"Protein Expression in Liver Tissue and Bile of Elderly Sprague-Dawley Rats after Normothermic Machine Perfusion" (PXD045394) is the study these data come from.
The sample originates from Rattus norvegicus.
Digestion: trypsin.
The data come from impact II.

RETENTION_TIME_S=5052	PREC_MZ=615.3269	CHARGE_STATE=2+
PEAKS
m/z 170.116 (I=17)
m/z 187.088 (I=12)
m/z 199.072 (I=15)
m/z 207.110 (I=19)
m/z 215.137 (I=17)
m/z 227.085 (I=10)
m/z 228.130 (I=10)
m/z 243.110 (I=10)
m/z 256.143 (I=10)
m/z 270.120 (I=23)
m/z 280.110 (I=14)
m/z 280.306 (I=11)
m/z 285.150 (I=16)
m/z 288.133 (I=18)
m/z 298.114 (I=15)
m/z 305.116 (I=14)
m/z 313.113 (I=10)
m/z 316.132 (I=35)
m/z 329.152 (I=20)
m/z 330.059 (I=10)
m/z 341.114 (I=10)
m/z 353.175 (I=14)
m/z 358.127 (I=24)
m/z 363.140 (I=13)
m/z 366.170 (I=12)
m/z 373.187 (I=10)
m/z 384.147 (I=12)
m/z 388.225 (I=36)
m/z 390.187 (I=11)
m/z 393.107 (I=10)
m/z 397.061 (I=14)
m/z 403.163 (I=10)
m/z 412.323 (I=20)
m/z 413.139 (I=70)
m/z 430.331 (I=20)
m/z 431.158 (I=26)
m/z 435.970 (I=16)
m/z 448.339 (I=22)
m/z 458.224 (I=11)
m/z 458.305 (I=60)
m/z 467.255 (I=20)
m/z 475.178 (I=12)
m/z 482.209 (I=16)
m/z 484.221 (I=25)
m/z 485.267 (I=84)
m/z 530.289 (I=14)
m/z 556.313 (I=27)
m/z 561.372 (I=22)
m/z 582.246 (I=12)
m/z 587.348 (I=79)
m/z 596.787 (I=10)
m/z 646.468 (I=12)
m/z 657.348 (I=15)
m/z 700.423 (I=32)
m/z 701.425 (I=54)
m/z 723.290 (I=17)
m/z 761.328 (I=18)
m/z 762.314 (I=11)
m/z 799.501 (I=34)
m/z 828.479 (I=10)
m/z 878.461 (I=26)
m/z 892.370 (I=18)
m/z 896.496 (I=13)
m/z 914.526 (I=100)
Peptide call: EWDVIEGLIR (firm, 99%)
Modifications: none | Precursor mass error: -4.8 ppm | Bonds covered: 5 of 9 | Taxon: Rattus norvegicus | Specificity: one end was not made by the enzyme
Fragment annotation:
ion	m/z
a2	288.133
b2-H2O	298.114
b2	316.132
a3	403.163
b3-H2O	413.139
b3	431.158
y4	458.305
y5	587.348
y6	700.423
y7	799.501
y8	914.526